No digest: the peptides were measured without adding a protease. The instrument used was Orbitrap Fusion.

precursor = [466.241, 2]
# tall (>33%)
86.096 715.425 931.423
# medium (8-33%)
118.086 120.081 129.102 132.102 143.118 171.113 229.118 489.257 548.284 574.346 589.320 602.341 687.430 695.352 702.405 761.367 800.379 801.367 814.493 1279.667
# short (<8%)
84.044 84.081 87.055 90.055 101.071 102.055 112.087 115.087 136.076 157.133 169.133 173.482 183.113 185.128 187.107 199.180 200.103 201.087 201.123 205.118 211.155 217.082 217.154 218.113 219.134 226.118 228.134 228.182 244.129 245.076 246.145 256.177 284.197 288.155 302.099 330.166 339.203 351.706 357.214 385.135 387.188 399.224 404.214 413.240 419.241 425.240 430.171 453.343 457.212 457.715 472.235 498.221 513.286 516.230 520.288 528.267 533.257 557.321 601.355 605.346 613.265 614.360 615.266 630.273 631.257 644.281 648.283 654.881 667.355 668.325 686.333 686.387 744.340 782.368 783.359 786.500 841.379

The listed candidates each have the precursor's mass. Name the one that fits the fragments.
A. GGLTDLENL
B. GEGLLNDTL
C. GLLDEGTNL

C; GLLDEGTNL. The matched b and y ions number 5 for A, 2 for B and 12 for C.

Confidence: secure
Annotation:
| m/z | ion |
|---|---|
| 84.04 | imm(E-H2O) |
| 86.10 | imm(L/I) |
| 87.06 | imm(N) |
| 102.06 | imm(E) |
| 132.10 | y1 |
| 143.12 | a2 |
| 171.11 | b2 |
| 228.13 | y2-H2O |
| 229.12 | y2-NH3 |
| 246.15 | y2 |
| 284.20 | b3 |
| 302.10 | internal DEG |
| 330.17 | y3-NH3 |
| 387.19 | y4-NH3 |
| 399.22 | b4 |
| 404.21 | y4 |
| 516.23 | y5-NH3 |
| 528.27 | b5 |
| 533.26 | y5 |
| 630.27 | y6-H2O |
| 631.26 | y6-NH3 |
| 648.28 | y6 |
| 668.33 | b7-H2O |
| 686.33 | b7 |
| 744.34 | y7-NH3 |
| 761.37 | y7 |
| 782.37 | b8-H2O |
| 783.36 | b8-NH3 |
| 800.38 | b8 |
Probably co-isolated: RVYEFLDKLDV (3+, m/z 466.25): y1 118.09, b2 256.18, b3 419.24, b4 548.28, y5 589.32, b5 695.35, y6 702.41, b10 1279.67